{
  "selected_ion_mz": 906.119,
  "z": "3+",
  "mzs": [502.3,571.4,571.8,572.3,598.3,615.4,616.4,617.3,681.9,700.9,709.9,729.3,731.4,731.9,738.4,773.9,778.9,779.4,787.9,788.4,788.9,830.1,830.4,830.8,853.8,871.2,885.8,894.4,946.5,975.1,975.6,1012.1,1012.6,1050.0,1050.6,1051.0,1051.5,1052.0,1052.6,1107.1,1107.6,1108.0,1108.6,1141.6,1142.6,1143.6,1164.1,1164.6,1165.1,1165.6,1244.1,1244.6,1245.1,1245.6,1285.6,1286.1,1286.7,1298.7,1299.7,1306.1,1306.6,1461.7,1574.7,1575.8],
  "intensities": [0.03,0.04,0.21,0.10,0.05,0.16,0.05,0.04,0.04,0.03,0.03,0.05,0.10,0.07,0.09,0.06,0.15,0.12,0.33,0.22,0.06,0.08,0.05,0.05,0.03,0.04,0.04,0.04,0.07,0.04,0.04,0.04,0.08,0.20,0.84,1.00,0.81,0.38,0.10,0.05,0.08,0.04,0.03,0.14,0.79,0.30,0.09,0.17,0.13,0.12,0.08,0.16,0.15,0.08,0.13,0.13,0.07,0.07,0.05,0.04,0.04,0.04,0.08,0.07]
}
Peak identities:
ion	m/z
y8	946.5
y10 +PV	1142.6
y10 2+	571.8
y12 +GV	1298.7
y13 +Y	1461.7
y13 2+	731.4
b13 2+	709.9
b14 2+ +G	738.4
b15 +V	1574.7
b15 2+	787.9
b17 2+ +PV	885.8
b24 2+	1285.6
b13-H2O 2+	700.9
b14-H2O 2+	729.3
b15-H2O 2+	778.9
a5	598.3
y10 iso1	1143.6
y12 iso1	1299.7
b15 iso1	1575.8
Proposed sequence: VIHEFGGDIGETYGVPVEEIQ(+0.98)EGIK (0.70) / anything else (0.30)

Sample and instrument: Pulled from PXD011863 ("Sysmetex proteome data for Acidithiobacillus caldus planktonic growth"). The sample is from Acidithiobacillus caldus. The sample: material: planktonic cells. The peptides come from proteins digested with trypsin. Recorded on LTQ Orbitrap Elite. MS2 resolution: low (0.5 m/z tolerance).